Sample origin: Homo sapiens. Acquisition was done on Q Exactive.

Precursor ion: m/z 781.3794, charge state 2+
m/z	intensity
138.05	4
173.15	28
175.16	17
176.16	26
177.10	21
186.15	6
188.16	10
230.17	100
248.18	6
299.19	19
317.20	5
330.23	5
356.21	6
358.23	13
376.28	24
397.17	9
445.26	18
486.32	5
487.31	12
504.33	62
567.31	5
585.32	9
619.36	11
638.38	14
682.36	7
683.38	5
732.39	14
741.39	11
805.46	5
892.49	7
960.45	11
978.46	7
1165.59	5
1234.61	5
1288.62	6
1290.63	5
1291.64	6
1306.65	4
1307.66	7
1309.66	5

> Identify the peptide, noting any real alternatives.
[TMT6plex]-S[Phospho]GSESSVDQK[TMT6plex], probability 98%

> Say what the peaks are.
y_1 376.28
y_2 504.33
y_3 619.36
y_5 805.46
y_6 892.49
y_9 1165.59
b_1 397.17
y_2-H2O 486.32
y_2-NH3 487.31
b_2-H3PO4 356.21
b_8-H3PO4 960.45
p-H3PO4++ 732.39
intact tag 230.17

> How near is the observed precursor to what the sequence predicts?
Since the calculated m/z is 781.3792, the error works out to +0.3 ppm.